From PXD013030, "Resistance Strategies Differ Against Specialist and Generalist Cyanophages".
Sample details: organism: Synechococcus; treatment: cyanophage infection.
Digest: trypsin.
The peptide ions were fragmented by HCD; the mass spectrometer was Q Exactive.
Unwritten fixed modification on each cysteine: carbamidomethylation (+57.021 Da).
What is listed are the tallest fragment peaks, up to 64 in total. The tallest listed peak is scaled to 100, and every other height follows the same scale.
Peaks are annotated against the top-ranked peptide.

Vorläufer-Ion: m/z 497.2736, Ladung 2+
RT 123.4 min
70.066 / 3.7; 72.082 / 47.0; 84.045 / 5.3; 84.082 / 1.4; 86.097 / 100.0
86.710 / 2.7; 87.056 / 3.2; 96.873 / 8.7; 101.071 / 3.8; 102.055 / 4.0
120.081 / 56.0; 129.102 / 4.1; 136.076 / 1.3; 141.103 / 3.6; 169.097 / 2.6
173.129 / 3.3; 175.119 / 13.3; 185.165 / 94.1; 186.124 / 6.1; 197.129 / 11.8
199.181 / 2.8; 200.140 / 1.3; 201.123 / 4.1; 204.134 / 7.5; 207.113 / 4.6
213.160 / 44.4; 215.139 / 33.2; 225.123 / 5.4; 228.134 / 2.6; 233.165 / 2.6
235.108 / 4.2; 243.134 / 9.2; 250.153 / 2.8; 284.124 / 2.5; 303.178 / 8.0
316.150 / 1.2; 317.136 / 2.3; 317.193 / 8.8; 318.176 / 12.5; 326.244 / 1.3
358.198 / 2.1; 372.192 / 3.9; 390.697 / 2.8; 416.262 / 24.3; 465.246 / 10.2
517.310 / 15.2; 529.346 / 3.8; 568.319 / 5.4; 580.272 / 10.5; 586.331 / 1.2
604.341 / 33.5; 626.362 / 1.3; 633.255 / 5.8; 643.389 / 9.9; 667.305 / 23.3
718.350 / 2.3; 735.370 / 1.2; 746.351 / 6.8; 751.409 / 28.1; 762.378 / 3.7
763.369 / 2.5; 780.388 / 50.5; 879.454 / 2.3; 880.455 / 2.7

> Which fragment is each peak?
y1 (175.119), y2 (303.178), y3 (416.262), y4 (517.310), y5 (604.341), y6 (751.409), b2 (243.134), y4-H2O²⁺ (250.153), y5-H2O (586.331), b2-H2O (225.123), b3-H2O (372.192), a1 (102.055), a2 (215.139), int. FS-CO (207.113), int. FS (235.108), Imm-E-H2O (84.045), Imm-L/I (86.097), Imm-Q (101.071), Imm-F (120.081)

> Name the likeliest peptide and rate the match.
ELFSTLQR, 99%

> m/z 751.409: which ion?
Identity of m/z 751.409: y6 - the last 6 residues (FSTLQR), charge 1+.

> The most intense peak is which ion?
At m/z 86.097 the ion is Imm-L/I, which denotes the immonium ion of leucine or isoleucine.